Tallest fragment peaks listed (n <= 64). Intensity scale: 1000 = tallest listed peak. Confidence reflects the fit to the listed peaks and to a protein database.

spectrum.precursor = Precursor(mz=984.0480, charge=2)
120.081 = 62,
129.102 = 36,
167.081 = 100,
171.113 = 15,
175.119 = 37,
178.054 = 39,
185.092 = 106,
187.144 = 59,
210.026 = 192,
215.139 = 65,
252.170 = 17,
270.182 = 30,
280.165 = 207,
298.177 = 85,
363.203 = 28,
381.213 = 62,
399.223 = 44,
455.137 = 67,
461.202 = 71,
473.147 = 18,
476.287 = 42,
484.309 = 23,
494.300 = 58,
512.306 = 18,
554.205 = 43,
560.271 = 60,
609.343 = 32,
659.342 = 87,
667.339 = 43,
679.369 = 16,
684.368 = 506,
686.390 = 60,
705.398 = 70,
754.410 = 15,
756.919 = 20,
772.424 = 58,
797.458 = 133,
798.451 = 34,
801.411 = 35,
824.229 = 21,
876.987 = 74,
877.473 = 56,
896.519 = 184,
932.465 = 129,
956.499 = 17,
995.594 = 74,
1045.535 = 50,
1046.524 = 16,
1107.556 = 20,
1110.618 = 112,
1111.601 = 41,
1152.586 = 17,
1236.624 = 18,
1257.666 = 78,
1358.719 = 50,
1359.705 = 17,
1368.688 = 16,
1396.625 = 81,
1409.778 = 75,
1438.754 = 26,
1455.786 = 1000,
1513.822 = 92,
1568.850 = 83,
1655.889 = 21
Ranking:
1) TLPSLPTFDVVIPTANGPK - 99%
Molecular formula: C91H147N21O27 | Monoisotopic mass: 1966.0775 Da | Error: +2.0 ppm | Intensity explained: 70% | Cleavages seen: 11 of 18 | Measured neutral mass: 1966.081 Da
Explained peaks: {"y7": 684.368, "y8": 797.458, "y9": 896.519, "y10": 995.594, "y11": 1110.618, "y12": 1257.666, "y13": 1358.719, "y14": 1455.786, "y15": 1568.850, "y16": 1655.889, "y17^2": 876.987, "b2": 215.139, "b4": 399.223, "b5": 512.306, "y1-H2O": 129.102, "y7-NH3": 667.339, "y14-NH3": 1438.754, "b4-H2O": 381.213, "b5-H2O": 494.300, "a2": 187.144, "a5": 484.309, "int PS-H2O": 167.081, "int PS": 185.092, "int LPS-H2O": 280.165, "int LPS": 298.177, "int PTFD": 461.202, "int PTFDV": 560.271, "int PTFDVV": 659.342, "imm. F": 120.081}

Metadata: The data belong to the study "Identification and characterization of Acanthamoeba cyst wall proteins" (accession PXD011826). Species: Acanthamoeba castellanii str. Neff. Proteomic identification of cyst wall proteins of Acanthamoeba castellanii from purified mature cyst walls. Biological replicates were digested in solution or in gel with trypsin or chymotrypsin and analysed by LC-MS/MS to identify lectin families. The protease here was trypsin.